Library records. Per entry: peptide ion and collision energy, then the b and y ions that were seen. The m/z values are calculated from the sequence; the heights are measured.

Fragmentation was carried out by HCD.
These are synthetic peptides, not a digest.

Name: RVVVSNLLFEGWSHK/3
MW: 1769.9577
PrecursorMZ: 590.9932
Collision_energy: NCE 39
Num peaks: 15
147.113 8 y1
284.172 19 y2
355.245 10 b3
371.204 17 y3
384.740 2 b7^2
454.314 12 b4
541.346 7 b5
557.283 2 y4
614.305 21 y5
655.389 100 b6
743.347 13 y6
768.473 42 b7
881.557 14 b8
890.416 26 y7
1003.500 6 y8

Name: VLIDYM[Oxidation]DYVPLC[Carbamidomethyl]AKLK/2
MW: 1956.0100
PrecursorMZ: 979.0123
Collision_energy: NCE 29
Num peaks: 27
147.113 4 y1
213.160 39 b2
260.197 6 y2
326.244 4 b3
388.292 6 y3
441.271 10 b4
459.329 8 y4
604.334 4 b5
619.360 11 y5
677.349 3 y11^2
732.444 2 y6
751.370 3 b6
758.881 6 y12^2
816.394 10 y13^2
829.496 100 y7
866.396 5 b7
872.936 9 y14^2
928.565 19 y8
1029.460 3 b8
1091.628 15 y9
1128.528 4 b9
1206.655 19 y10
1353.691 11 y11
1516.754 6 y12
1569.733 3 b13
1631.781 10 y13
1744.865 2 y14

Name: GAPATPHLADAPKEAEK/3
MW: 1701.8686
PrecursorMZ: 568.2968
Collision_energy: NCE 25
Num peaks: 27
129.066 22 b2
147.113 4 y1
226.119 7 b3
276.155 1 y2
297.156 5 b4
347.193 3 y3
351.195 2 y6^2
386.714 17 y7^2
398.203 7 b5
444.227 1 y8^2
476.235 1 y4
479.746 1 y9^2
495.256 1 b6
536.288 4 y10^2
604.330 1 y5
604.817 13 y11^2
653.344 68 y12^2
701.383 5 y6
703.867 40 y13^2
739.386 33 y14^2
772.420 4 y7
787.912 100 y15^2
887.447 4 y8
931.463 2 b10
958.484 6 y9
1071.568 2 y10
1305.680 1 y12

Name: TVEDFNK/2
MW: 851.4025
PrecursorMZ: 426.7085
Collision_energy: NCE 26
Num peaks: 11
147.113 3 y1
201.123 34 b2
261.156 12 y2
330.166 1 b3
376.185 3 y6^2
408.224 15 y3
445.193 1 b4
523.251 13 y4
592.261 1 b5
652.294 100 y5
751.362 8 y6

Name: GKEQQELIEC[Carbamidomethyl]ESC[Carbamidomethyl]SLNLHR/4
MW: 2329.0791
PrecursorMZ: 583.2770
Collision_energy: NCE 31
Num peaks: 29
175.119 64 y1
186.124 20 b2
286.145 11 b5^2
312.178 38 y2
315.166 8 b3
350.667 19 b6^2
370.214 10 y6^2
407.209 17 b7^2
425.262 25 y3
425.857 13 y10^3
443.225 14 b4
450.229 9 y7^2
493.745 30 y8^2
539.305 44 y4
558.267 28 y9^2
571.283 43 b5
638.282 100 y10^2
652.389 18 y5
700.326 62 b6
702.803 88 y11^2
739.421 33 y6
759.345 73 y12^2
813.410 77 b7
815.887 28 y13^2
899.452 23 y7
926.494 18 b8
986.484 47 y8
1115.526 26 y9
1275.557 9 y10

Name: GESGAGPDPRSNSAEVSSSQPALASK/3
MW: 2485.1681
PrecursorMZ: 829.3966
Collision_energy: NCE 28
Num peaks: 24
147.113 7 y1
187.071 20 b2
234.145 14 y2
274.103 12 b3
305.182 19 y3
402.162 23 b5
418.266 11 y4
459.183 11 b6
586.356 82 y6
642.284 12 b14^2
671.263 15 b8
706.805 24 b15^2
714.414 9 y7
756.340 26 b16^2
801.446 25 y8
888.479 40 y9
908.463 100 y18^2
975.511 87 y10
1014.503 33 y20^2
1043.014 60 y21^2
1074.579 23 y11
1078.533 11 y22^2
1203.622 15 y12
1412.604 13 b15

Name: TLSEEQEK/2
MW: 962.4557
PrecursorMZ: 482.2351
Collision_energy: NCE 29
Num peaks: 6
147.113 6 y1
215.139 29 b2
533.257 6 y4
662.299 5 y5
749.331 100 y6
862.415 4 y7

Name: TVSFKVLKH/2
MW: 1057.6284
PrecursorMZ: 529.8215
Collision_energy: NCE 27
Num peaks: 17
156.077 100 y1
201.123 26 b2
284.172 5 y2
288.155 5 b3
386.247 1 y6^2
397.256 4 y3
429.763 37 y7^2
435.224 2 b4
479.298 8 y8^2
496.324 5 y4
563.319 5 b5
624.419 9 y5
662.387 19 b6
771.488 7 y6
775.471 25 b7
858.520 58 y7
903.566 22 b8

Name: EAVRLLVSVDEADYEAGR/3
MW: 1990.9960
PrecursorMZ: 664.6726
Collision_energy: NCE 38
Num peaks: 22
175.119 35 y1
201.087 8 b2
232.140 12 y2
298.145 3 y5^2
303.178 50 y3
432.220 38 y4
456.257 15 b4
569.341 12 b5
595.283 100 y5
682.425 43 b6
710.310 71 y6
781.348 47 y7
781.493 40 b7
868.525 36 b8
896.465 4 y16^2
910.390 33 y8
967.594 9 b9
1025.417 49 y9
1082.620 33 b10
1124.485 6 y10
1211.517 4 y11
1397.727 7 b13

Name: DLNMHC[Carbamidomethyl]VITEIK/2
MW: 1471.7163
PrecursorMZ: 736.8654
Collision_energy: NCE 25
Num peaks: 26
147.113 51 y1
229.118 23 b2
260.197 100 y2
343.161 65 b3
389.239 11 y3
474.202 14 b4
490.287 35 y4
500.268 34 y8^2
542.749 6 b9^2
565.788 33 y9^2
603.371 16 y5
607.271 11 b10^2
611.261 37 b5
622.810 85 y10^2
679.352 85 y11^2
702.440 15 y6
771.291 16 b6
862.470 48 y7
870.360 25 b7
983.444 50 b8
999.529 79 y8
1084.491 21 b9
1130.570 26 y9
1213.534 69 b10
1244.613 17 y10
1326.618 37 b11

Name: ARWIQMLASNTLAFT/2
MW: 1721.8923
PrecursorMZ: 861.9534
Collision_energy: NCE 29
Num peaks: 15
120.066 8 y1
267.134 56 y2
485.768 16 b8^2
527.309 21 b4
636.830 100 b11^2
655.367 26 b5
786.408 28 b6
802.424 15 b14^2
899.492 48 b7
970.529 60 b8
1057.561 23 b9
1171.604 23 b10
1272.652 38 b11
1385.736 35 b12
1456.773 63 b13